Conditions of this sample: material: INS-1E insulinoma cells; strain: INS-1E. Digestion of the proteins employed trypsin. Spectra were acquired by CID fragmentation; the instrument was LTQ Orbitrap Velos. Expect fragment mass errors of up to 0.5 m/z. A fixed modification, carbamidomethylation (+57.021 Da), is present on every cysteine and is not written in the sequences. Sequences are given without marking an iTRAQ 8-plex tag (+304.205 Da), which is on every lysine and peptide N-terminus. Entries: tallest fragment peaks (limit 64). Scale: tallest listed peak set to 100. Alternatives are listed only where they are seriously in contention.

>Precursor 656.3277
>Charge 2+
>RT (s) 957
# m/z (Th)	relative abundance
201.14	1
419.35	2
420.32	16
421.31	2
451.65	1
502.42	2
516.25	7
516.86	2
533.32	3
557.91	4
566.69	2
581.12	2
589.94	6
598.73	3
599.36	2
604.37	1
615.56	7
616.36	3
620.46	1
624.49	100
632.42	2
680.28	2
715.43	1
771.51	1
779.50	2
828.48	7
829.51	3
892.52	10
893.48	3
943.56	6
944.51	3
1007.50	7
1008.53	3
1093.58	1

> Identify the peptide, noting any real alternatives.
DLVRNEM[+15.9949]D, probability 0.99

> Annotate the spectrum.
y7: 892.52
b1: 420.32
b2: 533.32
b3: 632.42
b7++: 589.94
b4-NH3: 771.51
a3: 604.37
b1 isotope: 421.31
y7 isotope: 893.48

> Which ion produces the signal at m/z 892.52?
The peak at m/z 892.52 is y7: the last 7 residues (LVRNEMD), charge 1+.

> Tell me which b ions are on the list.
b1, b2, b3 and b7.